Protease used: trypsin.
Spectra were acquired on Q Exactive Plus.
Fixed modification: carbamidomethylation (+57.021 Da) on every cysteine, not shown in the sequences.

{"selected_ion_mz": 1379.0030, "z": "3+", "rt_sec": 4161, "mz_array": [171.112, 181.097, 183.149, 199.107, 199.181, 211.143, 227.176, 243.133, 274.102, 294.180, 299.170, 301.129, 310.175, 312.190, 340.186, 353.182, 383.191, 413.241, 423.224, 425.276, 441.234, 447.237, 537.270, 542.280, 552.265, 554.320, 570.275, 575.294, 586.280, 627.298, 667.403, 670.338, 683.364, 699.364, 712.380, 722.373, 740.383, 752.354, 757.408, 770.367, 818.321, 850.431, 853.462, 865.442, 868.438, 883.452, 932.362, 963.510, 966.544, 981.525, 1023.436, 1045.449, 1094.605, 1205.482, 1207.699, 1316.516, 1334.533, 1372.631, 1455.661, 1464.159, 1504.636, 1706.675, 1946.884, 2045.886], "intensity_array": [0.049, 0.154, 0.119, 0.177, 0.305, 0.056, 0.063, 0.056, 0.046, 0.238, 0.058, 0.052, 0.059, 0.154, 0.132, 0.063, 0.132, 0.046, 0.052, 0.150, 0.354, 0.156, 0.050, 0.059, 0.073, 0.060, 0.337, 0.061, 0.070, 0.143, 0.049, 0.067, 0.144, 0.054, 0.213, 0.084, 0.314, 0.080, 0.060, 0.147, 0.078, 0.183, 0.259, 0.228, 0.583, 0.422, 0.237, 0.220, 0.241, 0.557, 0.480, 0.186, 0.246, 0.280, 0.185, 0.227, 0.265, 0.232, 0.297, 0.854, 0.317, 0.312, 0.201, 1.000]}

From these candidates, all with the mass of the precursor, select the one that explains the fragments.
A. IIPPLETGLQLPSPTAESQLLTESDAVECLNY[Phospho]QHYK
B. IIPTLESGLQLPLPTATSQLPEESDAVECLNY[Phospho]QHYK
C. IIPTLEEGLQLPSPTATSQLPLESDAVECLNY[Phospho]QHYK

The answer is IIPTLEEGLQLPSPTATSQLPLESDAVECLNY[Phospho]QHYK, option C. Tally of matched b and y ions: 11 for A, 13 for B and 20 for C.

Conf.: 0.99
Assigned peaks:
int(GL): 171.112
int(PT-18): 181.097
int(IP-28): 183.149
int(PT): 199.107
a2: 199.181
int(IP): 211.143
b2: 227.176
int(LE): 243.133
int(SDA): 274.102
int(IPT-18): 294.180
int(GLQ): 299.170
int(HY): 301.129
y2: 310.175
int(IPT): 312.190
int(PLE): 340.186
int(PSPT): 383.191
b4: 425.276
int(PTLE): 441.234
y3: 447.237
int(PTLEE): 570.275
y4: 575.294
int(PTATSQ): 586.280
int(PTLEEG): 627.298
b6: 667.403
y5: 818.321
b8: 853.462
y6: 932.362
b9: 966.544
y16^2: 1023.436
y7: 1045.449
b10: 1094.605
y8: 1205.482
b11: 1207.699
y9-18: 1316.516
y9: 1334.533
y23^2: 1372.631
y25-18^2: 1455.661
y11: 1504.636
y13: 1706.675
y16: 2045.886